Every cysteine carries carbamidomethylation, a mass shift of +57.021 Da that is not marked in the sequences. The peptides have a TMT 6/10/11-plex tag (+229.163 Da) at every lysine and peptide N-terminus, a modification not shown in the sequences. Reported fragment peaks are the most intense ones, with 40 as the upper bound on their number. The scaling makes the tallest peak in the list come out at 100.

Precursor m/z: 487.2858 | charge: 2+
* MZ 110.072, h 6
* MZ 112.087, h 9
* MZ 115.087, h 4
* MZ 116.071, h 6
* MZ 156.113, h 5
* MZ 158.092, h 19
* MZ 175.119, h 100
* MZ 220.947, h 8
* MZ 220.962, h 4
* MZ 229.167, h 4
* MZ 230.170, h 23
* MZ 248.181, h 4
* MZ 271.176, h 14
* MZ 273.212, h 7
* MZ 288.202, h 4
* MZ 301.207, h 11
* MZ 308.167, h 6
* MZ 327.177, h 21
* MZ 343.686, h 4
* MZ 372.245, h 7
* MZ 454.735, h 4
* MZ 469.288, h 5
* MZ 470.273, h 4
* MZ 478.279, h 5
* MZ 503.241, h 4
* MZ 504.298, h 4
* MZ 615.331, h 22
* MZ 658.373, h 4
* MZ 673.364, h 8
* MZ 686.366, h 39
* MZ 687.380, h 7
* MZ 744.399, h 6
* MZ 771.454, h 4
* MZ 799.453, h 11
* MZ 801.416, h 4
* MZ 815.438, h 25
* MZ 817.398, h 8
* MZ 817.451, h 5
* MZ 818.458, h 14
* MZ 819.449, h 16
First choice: AADQALR 98%
Mods: only the fixed ones
Calculated monoisotopic mass: 972.5555 Da
Error: +1.6 ppm
Explained intensity: 64%
From protein: Sigma-54-dependent Fis family transcriptional regulator (E8L03_20155, A0ABX6NMZ3)
Taxon: Oceanidesulfovibrio marinus
What each peak is: 175.119 y1 +R, 288.202 y2 +L, 673.364 y6, 301.207 b1 +A, 372.245 b2 +A, 615.331 b4 +DQ, 686.366 b5 +A, 799.453 b6 +L, 158.092 y1-NH3, 271.176 y2-NH3, 469.288 y4-H2O, 470.273 y4-NH3, 273.212 a1, 658.373 a5, 771.454 a6, 478.279 precursor-H2O++, 112.087 Imm-R-NH3, 230.170 tag ion

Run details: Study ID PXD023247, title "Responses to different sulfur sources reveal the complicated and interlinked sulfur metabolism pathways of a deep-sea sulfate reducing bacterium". This sample is of Oceanidesulfovibrio marinus origin. Conditions of this sample: run type: fraction series; strain: CS1; material: cells. Digestion: trypsin. Acquisition details: instrument Q Exactive Plus, fragmentation HCD.